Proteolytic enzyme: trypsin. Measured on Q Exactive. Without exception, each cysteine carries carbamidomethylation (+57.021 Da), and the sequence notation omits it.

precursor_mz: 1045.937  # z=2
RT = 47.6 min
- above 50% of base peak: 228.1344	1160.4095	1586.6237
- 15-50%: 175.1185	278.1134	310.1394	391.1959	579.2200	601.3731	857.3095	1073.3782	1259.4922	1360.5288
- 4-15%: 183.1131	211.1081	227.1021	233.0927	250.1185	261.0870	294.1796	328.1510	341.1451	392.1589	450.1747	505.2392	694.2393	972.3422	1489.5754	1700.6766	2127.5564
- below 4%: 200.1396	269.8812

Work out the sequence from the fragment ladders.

The precursor m/z of 1045.937 at charge 2+ translates to a neutral mass of 2089.859 Da.

y series read C-terminus first; origin at water plus a proton (19.018):
y1 175.1185: +156.1007 = R
y3 450.1747: +275.0562 = a gap that may be C(+57.02) + D (this step gives no order)
y4 579.2200: +129.0453 = E
y5 694.2393: +115.0193 = D
y6 857.3095: +163.0702 = Y
y7 972.3422: +115.0327 = D
y8 1073.3782: +101.0360 = T
y9 1160.4095: +87.0313 = S
y10 1259.4922: +99.0827 = V
y11 1360.5288: +101.0366 = T
y12 1489.5754: +129.0466 = E
y13 1586.6237: +97.0483 = P
y14 1700.6766: +114.0529 = N
What is left from the last y ion to MH+: 390.19 = a gap (residues unknown)

Reading from the N-terminal end, the b series starts at a proton (1.007):
b2 228.1344: +227.1271 = a gap that may be A + R, or L/I + N, or Q + V (this step gives no order)
b3 391.1959: +163.0615 = Y
b4 505.2392: +114.0433 = N

Partial sequence: <227.1271>YNPETVSTDYDE<275.0562>R.

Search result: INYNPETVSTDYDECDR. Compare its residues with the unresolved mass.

IN accounts for the 227.1271 gap (calc. 227.127).
C(+57.02)D accounts for the 275.0562 gap (calc. 275.058).
Calculated mass 2089.853 Da; observed 2089.859 Da.

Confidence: confident, 99%
Explained peaks: {"y1 +R": 175.1185, "y3 +CD": 450.1747, "y4 +E": 579.2200, "y5 +D": 694.2393, "y6 +Y": 857.3095, "y7 +D": 972.3422, "y8 +T": 1073.3782, "y9 +S": 1160.4095, "y10 +V": 1259.4922, "y11 +T": 1360.5288, "y12 +E": 1489.5754, "y13 +P": 1586.6237, "y14 +N": 1700.6766, "b2 +IN": 228.1344, "b3 +Y": 391.1959, "b4 +N": 505.2392, "b2-NH3": 211.1081, "a2": 200.1396, "PE internal": 227.1021, "NY-CO internal": 250.1185, "NY internal": 278.1134, "PET-H2O internal": 310.1394, "PET internal": 328.1510, "NPE internal": 341.1451, "NYN internal": 392.1589}